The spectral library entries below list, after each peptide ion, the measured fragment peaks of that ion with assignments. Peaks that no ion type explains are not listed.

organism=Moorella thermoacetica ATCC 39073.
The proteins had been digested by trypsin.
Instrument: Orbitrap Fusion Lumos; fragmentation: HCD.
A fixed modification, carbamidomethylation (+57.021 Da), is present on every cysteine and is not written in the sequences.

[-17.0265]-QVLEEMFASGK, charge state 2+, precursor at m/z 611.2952
- 120.081/0.27 imm(F)
- 129.103/0.11 y1-H2O
- 130.087/0.06 y1-NH3
- 147.113/0.12 y1
- 159.076/0.04 AS internal
- 183.113/0.20 a2
- 185.165/0.09 VL-CO internal
- 186.124/0.06 y2-H2O
- 204.135/0.31 y2
- 211.108/0.07 b2
- 213.160/0.08 VL internal
- 215.139/0.28 LE-CO internal
- 233.096/0.06 EM-CO internal
- 241.082/0.09 EE-H2O internal
- 243.134/0.64 LE internal
- 259.093/0.32 EE internal
- 261.091/0.10 EM internal
- 273.156/0.05 y3-H2O
- 291.166/0.75 y3
- 296.197/0.09 a3
- 324.192/0.41 b3
- 344.193/0.08 y4-H2O
- 354.167/0.06 LEE-H2O internal
- 362.204/0.62 y4
- 372.178/0.28 LEE internal
- 408.158/0.05 EMF internal
- 453.234/0.20 b4
- 491.262/0.04 y5-H2O
- 509.273/0.63 y5
- 564.269/0.05 b5-H2O
- 582.278/0.24 b5
- 640.313/0.70 y6
- 751.344/0.19 y7-H2O
- 769.355/1.00 y7
- 880.388/0.28 y8-H2O
- 898.398/0.67 y8
- 1011.480/0.05 y9
ID confidence: 99%

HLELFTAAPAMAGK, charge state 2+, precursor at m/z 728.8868
- 110.072/0.72 imm(H)
- 120.081/0.10 imm(F)
- 129.103/0.23 y1-H2O
- 147.113/0.15 y1
- 169.097/0.10 AP internal
- 186.124/0.09 y2-H2O
- 204.135/0.19 y2
- 223.155/0.76 a2
- 243.133/0.08 LE internal
- 251.151/1.00 b2
- 275.171/0.28 y3
- 352.199/0.06 a3
- 362.182/0.43 b3-H2O
- 371.176/0.16 APAM internal
- 380.194/0.23 b3
- 397.718/0.08 b7-H2O^2
- 406.212/0.24 y4
- 493.276/0.22 b4
- 574.303/0.99 y6
- 612.353/0.08 a5
- 618.325/0.09 b12-H2O^2
- 640.347/0.13 b5
- 645.337/0.24 y7
- 716.382/0.12 y8
- 719.881/0.12 precursor-H2O^2
- 723.383/0.07 b6-H2O
- 812.427/0.15 b7
- 817.425/0.23 y9
- 855.468/0.08 a8
- 865.457/0.11 b8-H2O
- 883.464/0.41 b8
- 964.491/0.27 y10
- 1051.553/0.09 b10
- 1077.569/0.20 y11
- 1188.606/0.07 y12-H2O
- 1206.620/0.39 y12
- 1319.694/0.15 y13
ID confidence: 99%

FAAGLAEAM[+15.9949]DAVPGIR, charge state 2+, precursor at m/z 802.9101
- 120.081/0.23 imm(F)
- 143.118/0.07 GL-CO internal
- 171.113/0.04 GL internal
- 175.119/0.21 y1
- 191.118/0.19 a2
- 197.129/0.05 VP internal
- 200.103/0.06 AAG internal
- 201.087/0.06 AE internal
- 219.113/0.23 b2
- 242.150/0.14 AGL internal
- 268.164/0.09 AVP internal
- 288.205/0.04 y2
- 290.151/0.07 b3
- 313.189/0.11 AAGL internal
- 319.176/0.06 a4
- 325.188/0.03 AVPG internal
- 345.222/0.03 y3
- 347.171/0.16 b4
- 371.196/0.04 GLAE internal
- 425.251/0.17 y4-NH3
- 432.261/0.18 a5
- 442.279/1.00 y4
- 460.260/0.07 b5
- 503.297/0.04 a6
- 531.293/0.06 b6
- 541.349/0.16 y5
- 612.384/0.61 y6
- 660.331/0.06 b7
- 709.398/0.04 y7-H2O
- 710.384/0.06 y7-NH3
- 727.411/0.37 y7
- 810.449/0.15 y8-CH4SO
- 857.426/0.04 y8-NH3
- 874.447/0.18 y8
- 881.490/0.23 y9-CH4SO
- 945.482/0.29 y9
- 1010.531/0.26 y10-CH4SO
- 1074.521/0.25 y10
- 1081.562/0.41 y11-CH4SO
- 1145.562/0.34 y11
- 1194.647/0.06 y12-CH4SO
- 1251.680/0.11 y13-CH4SO
- 1258.660/0.06 y12
- 1322.702/0.04 y14-CH4SO
ID confidence: 99%